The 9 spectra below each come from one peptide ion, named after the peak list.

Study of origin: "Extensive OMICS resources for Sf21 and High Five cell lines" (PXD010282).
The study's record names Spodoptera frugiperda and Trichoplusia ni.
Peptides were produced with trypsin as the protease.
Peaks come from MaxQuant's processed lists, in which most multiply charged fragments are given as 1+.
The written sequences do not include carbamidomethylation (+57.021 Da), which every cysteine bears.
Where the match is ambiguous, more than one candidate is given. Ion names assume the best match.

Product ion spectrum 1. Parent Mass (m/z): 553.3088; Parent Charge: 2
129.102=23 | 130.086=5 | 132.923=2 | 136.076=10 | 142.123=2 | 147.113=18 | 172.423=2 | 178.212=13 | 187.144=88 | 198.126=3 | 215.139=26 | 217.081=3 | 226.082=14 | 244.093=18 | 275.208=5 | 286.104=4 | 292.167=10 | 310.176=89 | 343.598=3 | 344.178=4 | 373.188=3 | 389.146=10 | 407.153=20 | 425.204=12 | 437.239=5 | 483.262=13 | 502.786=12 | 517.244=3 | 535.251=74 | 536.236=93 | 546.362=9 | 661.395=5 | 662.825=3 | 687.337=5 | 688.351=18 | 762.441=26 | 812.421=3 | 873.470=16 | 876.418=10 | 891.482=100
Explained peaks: 147.113 = y1 +K; 275.208 = y2 +K; 546.362 = y5 +ASL; 661.395 = y6 +D; 762.441 = y7 +T; 891.482 = y8 +E; 502.786 = y9++ +L; 215.139 = b2 +TL; 344.178 = b3 +E; 129.102 = y1-H2O; 130.086 = y1-NH3; 873.470 = y8-H2O; 437.239 = y8-H2O++; 187.144 = a2; 217.081 = int(TD)
Top candidate: TLETDASLKK (0.99)
Monoisotopic mass: 1104.6027 Da | Protein match: Nuclear autoantigenic sperm protein (LOC113494711, A0A7E5VL75) | Neutral mass: 1104.603 Da

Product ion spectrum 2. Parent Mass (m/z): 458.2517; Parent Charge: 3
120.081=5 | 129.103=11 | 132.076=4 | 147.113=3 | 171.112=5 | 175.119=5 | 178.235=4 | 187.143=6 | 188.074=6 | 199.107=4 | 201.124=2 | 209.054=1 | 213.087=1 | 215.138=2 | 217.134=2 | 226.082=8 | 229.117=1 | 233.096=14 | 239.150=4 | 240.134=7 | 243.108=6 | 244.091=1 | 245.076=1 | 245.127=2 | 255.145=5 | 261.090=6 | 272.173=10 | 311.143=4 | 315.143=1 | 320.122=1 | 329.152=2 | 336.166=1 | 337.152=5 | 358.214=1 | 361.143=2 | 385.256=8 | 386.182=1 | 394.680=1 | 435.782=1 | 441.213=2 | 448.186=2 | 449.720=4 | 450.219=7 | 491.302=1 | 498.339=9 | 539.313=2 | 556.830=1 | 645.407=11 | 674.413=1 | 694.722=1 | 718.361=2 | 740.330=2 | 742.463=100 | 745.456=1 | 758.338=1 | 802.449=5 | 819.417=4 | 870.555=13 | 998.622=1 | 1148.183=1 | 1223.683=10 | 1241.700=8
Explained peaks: 175.119 = y1 +R; 272.173 = y2 +P; 385.256 = y3 +L; 498.339 = y4 +L; 645.407 = y5 +F; 742.463 = y6 +P; 870.555 = y7 +K; 435.782 = y7++; 998.622 = y8 +Q; 556.830 = y9++ +N; 1241.700 = y10 +E; 261.090 = b2 +ME; 255.145 = y2-NH3; 491.302 = y8-NH3++; 1223.683 = y10-H2O; 233.096 = a2; 217.134 = int(PF-CO); 226.082 = int(EN-H2O); 243.108 = int(NQ); 244.091 = int(EN); 245.127 = int(PF); 358.214 = int(PFL); 120.081 = immonium F
Top candidate: MENQKPFLLPR (0.99)
Monoisotopic mass: 1371.7333 Da | Neutral mass: 1371.733 Da

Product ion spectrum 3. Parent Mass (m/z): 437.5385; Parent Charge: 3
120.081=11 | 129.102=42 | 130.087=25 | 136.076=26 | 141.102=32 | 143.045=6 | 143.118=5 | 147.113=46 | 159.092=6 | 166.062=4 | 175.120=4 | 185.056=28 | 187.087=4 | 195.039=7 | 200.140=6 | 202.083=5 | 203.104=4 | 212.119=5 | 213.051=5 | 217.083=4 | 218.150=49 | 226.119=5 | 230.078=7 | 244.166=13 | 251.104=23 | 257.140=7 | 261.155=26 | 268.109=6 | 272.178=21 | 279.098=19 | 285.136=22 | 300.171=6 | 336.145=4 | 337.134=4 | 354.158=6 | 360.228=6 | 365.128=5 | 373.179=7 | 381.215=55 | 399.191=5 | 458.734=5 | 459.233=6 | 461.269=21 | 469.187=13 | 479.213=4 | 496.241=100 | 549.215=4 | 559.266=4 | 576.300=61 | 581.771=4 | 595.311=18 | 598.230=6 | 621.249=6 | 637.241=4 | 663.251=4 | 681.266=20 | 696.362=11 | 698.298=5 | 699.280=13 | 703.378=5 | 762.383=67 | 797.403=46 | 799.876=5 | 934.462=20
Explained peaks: 147.113 = y1 +K; 218.150 = y2 +A; 381.215 = y3 +Y; 496.241 = y4 +D; 595.311 = y5 +V; 696.362 = y6 +T; 797.403 = y7 +T; 934.462 = y8 +H; 230.078 = b2 +DN; 129.102 = y1-H2O; 130.087 = y1-NH3; 200.140 = y2-H2O; 479.213 = y4-NH3; 458.734 = y8-H2O++; 213.051 = b2-NH3; 598.230 = b5-NH3; 698.298 = b6-H2O; 699.280 = b6-NH3; 202.083 = a2; 203.104 = int(TT); 251.104 = int(DY-CO); 257.140 = int(FH-CO); 279.098 = int(DY); 285.136 = int(FH); 120.081 = immonium F; 136.076 = immonium Y; 459.233 = y8-H2O++ 13C
Top candidate: DNFHTTVDYAK (0.99)
Monoisotopic mass: 1309.5939 Da | Protein match: Putative hydroxypyruvate isomerase (LOC113499205, A0A7E5W410) | Neutral mass: 1309.594 Da

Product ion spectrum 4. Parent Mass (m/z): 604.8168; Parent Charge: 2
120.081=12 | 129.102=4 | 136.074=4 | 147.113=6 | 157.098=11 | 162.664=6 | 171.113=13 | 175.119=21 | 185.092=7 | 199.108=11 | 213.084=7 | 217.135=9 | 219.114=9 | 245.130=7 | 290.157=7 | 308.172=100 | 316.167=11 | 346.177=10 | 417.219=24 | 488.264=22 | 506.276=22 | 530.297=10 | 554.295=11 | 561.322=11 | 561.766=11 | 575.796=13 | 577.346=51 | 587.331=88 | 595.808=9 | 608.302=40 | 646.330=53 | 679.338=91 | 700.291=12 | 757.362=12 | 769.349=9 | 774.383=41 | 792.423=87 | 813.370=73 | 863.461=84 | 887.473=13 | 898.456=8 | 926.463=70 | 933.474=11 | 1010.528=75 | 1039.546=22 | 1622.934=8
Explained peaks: 175.119 = y1 +R; 608.302 = y6; 679.338 = y7 +A; 792.423 = y8 +L; 863.461 = y9 +A; 1010.528 = y10 +F; 554.295 = y11++ +P; 199.108 = b2 +TP; 346.177 = b3 +F; 530.297 = b5 +AL; 171.113 = a2; 595.808 = prec-H2O++; 217.135 = int(PF-CO); 219.114 = int(FA); 245.130 = int(PF); 316.167 = int(PFA); 120.081 = immonium F
Top candidate: TPFALATSSSAR (0.99)
Monoisotopic mass: 1207.6197 Da | Protein match: Probable pseudouridine-5'-phosphatase (LOC113492963, A0A7E5VE09) | Neutral mass: 1207.619 Da

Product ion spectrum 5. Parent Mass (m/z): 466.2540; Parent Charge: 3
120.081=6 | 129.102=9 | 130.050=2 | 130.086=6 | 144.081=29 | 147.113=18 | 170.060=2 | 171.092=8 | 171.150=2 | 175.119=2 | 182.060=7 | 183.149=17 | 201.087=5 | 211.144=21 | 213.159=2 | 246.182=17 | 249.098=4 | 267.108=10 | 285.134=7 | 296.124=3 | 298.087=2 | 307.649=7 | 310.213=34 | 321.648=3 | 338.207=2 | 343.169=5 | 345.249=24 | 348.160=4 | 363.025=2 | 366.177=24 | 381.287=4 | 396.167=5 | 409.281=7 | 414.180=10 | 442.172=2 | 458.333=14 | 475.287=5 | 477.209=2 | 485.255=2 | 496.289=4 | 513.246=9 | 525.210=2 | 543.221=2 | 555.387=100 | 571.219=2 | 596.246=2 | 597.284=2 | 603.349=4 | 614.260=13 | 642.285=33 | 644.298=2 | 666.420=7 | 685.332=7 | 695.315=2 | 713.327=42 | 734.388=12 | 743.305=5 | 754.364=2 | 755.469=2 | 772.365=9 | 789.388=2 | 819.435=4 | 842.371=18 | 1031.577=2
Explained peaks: 147.113 = y1 +K; 246.182 = y2 +V; 345.249 = y3 +V; 458.333 = y4 +I; 555.387 = y5 +P; 755.469 = y7 +AE; 1031.577 = y9 +FE; 366.177 = b3 +VEH; 513.246 = b4 +F; 642.285 = b5 +E; 321.648 = b5++; 713.327 = b6 +A; 842.371 = b7 +E; 129.102 = y1-H2O; 130.086 = y1-NH3; 666.420 = y6-H2O; 695.315 = b6-H2O; 685.332 = a6; 183.149 = int(PI-CO); 201.087 = int(EA); 211.144 = int(PI); 213.159 = int(IV); 249.098 = int(EH-H2O); 267.108 = int(EH); 285.134 = int(HF); 310.213 = int(PIV); 396.167 = int(EHF-H2O); 409.281 = int(PIVV); 414.180 = int(EHF); 543.221 = int(EHFE); 120.081 = immonium F
Top candidate: VEHFEAEPIVVK (0.99)
Monoisotopic mass: 1395.7398 Da | Protein match: Nesprin-1-like isoform X1 (LOC113497210, A0A7E5VVT2) | Neutral mass: 1395.740 Da

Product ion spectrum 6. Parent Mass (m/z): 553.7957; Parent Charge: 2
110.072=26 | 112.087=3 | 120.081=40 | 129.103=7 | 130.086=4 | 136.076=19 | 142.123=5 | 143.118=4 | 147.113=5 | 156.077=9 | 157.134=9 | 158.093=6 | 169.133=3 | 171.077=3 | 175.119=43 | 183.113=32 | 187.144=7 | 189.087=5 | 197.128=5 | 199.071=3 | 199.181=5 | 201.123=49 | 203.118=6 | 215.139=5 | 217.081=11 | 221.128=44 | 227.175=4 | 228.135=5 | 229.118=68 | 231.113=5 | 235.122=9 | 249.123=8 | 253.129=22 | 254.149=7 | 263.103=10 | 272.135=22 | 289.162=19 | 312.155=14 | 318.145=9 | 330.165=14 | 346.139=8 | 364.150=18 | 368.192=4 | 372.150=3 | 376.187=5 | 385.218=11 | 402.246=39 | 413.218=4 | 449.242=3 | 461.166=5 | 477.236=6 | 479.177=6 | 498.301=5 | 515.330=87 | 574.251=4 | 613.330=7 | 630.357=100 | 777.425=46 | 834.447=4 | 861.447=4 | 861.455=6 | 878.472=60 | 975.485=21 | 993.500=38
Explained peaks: 175.119 = y1 +R; 289.162 = y2 +N; 402.246 = y3 +I; 515.330 = y4 +I; 630.357 = y5 +D; 777.425 = y6 +F; 878.472 = y7 +T; 993.500 = y8 +D; 229.118 = b2 +LD; 330.165 = b3 +T; 477.236 = b4 +F; 158.093 = y1-NH3; 272.135 = y2-NH3; 385.218 = y3-NH3; 498.301 = y4-NH3; 613.330 = y5-NH3; 861.447 = y7-NH3; 975.485 = y8-H2O; 312.155 = b3-H2O; 574.251 = b5-H2O; 201.123 = a2; 449.242 = a4; 189.087 = int(DT-CO); 199.071 = int(DT-H2O); 199.181 = int(II-CO); 217.081 = int(DT); 221.128 = int(TF-CO); 227.175 = int(II); 228.135 = int(IN); 231.113 = int(TF-H2O); 249.123 = int(TF); 263.103 = int(FD); 346.139 = int(DTF-H2O); 364.150 = int(DTF); 376.187 = int(FDI); 479.177 = int(DTFD); 112.087 = immonium R-NH3; 120.081 = immonium F
Top candidate: LDTFDIINR (0.99)
Monoisotopic mass: 1105.5768 Da | Neutral mass: 1105.577 Da

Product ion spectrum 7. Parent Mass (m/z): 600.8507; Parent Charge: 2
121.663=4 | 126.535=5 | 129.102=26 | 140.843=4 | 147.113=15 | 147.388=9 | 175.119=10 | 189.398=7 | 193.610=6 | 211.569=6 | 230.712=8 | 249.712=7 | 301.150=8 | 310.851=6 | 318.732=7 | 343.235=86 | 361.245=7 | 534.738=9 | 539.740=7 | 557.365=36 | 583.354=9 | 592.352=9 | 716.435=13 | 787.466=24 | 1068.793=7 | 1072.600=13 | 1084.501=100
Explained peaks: 147.113 = y1 +K; 361.245 = y3 +TI; 716.435 = y7; 787.466 = y8 +A; 1072.600 = y11 +GDI; 301.150 = b3 +KGD; 129.102 = y1-H2O; 343.235 = y3-H2O
Top candidate: KGDIAGVQATIK (0.99)
Monoisotopic mass: 1199.6874 Da | Protein match: Leucine-rich PPR motif-containing protein, mitochondrial (LOC113497831, A0A7E5VYJ3) | Neutral mass: 1199.687 Da

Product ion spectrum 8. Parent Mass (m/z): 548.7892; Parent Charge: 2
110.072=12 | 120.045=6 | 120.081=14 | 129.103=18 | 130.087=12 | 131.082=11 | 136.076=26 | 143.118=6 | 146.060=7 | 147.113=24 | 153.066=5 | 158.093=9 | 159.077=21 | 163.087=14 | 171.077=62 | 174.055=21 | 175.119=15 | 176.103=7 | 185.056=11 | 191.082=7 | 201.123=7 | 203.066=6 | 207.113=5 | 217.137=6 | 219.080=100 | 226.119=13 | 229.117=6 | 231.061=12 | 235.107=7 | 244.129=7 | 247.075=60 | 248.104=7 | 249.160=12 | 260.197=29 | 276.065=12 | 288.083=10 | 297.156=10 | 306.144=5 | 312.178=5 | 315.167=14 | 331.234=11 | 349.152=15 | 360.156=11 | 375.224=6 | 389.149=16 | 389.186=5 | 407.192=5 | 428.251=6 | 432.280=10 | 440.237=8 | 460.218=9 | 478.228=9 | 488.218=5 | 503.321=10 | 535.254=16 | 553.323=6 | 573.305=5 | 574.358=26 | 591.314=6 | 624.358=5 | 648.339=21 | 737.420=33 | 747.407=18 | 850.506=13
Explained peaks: 147.113 = y1 +K; 260.197 = y2 +I; 331.234 = y3 +A; 432.280 = y4 +T; 503.321 = y5 +A; 574.358 = y6 +A; 737.420 = y7 +Y; 850.506 = y8 +L; 247.075 = b2 +DM; 360.156 = b3 +L; 129.103 = y1-H2O; 130.087 = y1-NH3; 219.080 = a2; 226.119 = int(AAT-H2O); 244.129 = int(AAT); 306.144 = int(YAA); 315.167 = int(AATA); 407.192 = int(YAAT); 136.076 = immonium Y
Top candidate: DMLYAATAIK (0.99)
Monoisotopic mass: 1095.5634 Da | Neutral mass: 1095.564 Da

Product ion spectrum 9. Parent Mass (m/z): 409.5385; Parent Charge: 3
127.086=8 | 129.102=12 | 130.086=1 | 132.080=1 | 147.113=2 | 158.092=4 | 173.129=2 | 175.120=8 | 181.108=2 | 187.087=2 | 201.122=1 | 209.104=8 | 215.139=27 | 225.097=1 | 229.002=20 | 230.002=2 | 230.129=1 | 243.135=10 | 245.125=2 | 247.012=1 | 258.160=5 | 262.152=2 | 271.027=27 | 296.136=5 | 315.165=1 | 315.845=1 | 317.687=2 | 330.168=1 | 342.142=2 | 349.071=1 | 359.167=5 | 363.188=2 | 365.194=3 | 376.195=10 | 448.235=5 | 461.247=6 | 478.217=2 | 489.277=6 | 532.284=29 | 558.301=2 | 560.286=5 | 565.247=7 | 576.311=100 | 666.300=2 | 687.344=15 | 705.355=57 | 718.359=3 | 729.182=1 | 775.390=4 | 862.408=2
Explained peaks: 147.113 = y1 +K; 363.188 = y3 +SE; 478.217 = y4 +D; 565.247 = y5 +S; 775.390 = y7 +PL; 862.408 = y8 +S; 365.194 = b4; 130.086 = y1-NH3; 129.102 = a2
Top candidate: GVAHSPLSDSEK (0.90)
Monoisotopic mass: 1225.5939 Da | Neutral mass: 1225.594 Da